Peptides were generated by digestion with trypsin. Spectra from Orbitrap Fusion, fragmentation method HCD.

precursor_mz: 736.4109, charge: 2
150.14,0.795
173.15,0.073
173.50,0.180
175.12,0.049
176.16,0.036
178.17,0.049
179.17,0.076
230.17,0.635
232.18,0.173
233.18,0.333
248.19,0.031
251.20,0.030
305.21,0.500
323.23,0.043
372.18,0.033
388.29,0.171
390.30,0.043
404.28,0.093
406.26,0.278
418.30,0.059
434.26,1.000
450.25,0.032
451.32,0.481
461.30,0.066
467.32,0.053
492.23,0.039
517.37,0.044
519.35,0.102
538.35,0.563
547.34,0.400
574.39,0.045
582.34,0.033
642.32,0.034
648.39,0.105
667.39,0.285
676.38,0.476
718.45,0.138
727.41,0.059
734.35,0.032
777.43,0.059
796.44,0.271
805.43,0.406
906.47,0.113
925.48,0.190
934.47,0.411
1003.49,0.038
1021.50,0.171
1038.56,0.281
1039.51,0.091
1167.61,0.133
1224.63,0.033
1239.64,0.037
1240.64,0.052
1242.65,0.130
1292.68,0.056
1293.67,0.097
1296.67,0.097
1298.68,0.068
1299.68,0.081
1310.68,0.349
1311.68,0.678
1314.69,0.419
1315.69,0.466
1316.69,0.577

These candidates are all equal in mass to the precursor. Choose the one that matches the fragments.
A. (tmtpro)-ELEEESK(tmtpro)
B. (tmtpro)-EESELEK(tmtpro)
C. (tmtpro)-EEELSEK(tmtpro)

(tmtpro)-ELEEESK(tmtpro), candidate A. Looking at matched b and y ions, we get 12 for A, 4 for B and 6 for C.

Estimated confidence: high, 99%
What each peak is: 434.26 (b(1)), 538.35 (y(2)), 305.21 (tag ion), 451.32 (y(1)), 676.38 (b(3)), 934.47 (b(5)), 805.43 (b(4)), 547.34 (b(2)), 667.39 (y(3)), 1038.56 (y(6)), 406.26 (a(1)), 796.44 (y(4)), 925.48 (y(5)), 1021.50 (b(6)), 906.47 (a(5)), 648.39 (a(3)), 519.35 (a(2)), 727.41 (p-18^2), 777.43 (a(4)), 1003.49 (b(6)-18), 372.18 (LEE internal)